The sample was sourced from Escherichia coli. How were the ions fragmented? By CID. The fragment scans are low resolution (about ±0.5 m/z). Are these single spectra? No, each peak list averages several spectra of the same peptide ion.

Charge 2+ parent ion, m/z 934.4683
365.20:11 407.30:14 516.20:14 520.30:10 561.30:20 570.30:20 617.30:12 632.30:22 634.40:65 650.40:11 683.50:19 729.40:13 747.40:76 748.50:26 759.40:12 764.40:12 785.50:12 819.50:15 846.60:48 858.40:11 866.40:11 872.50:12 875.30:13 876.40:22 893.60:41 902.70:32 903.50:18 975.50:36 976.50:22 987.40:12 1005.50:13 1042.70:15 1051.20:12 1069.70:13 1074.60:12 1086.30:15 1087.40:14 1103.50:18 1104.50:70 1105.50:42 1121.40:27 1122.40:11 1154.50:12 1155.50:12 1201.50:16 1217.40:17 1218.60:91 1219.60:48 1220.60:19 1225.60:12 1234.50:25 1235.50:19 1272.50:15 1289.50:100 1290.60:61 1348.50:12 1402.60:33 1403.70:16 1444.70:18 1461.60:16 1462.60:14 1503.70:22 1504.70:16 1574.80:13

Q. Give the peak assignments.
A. 365.20 [b3], 407.30 [y3], 520.30 [y4], 617.30 [y5-NH3], 632.30 [b6-H2O], 634.40 [y5], 729.40 [y6-H2O], 747.40 [y6], 748.50 [y6 M+1], 764.40 [b7], 846.60 [y7], 875.30 [b8-H2O], 975.50 [y8], 976.50 [y8 M+1], 1103.50 [b10-H2O], 1104.50 [y9], 1105.50 [y9 M+1], 1121.40 [b10], 1122.40 [b10 M+1], 1217.40 [b11-NH3], 1218.60 [y10], 1219.60 [y10 M+1], 1234.50 [b11], 1235.50 [b11 M+1], 1289.50 [y11], 1290.60 [y11 M+1], 1348.50 [b12], 1402.60 [y12], 1403.70 [y12 M+1], 1444.70 [b13-NH3], 1461.60 [b13], 1462.60 [b13 M+1], 1503.70 [y13], 1504.70 [y13 M+1], 1574.80 [b14]

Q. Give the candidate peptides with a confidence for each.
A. C(+57.02)GFTLANEEVINLLM(+15.99)K
Confidence in the match: secure

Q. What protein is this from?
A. Histidinol-phosphate aminotransferase (hisC, P06986), residues 223 to 238.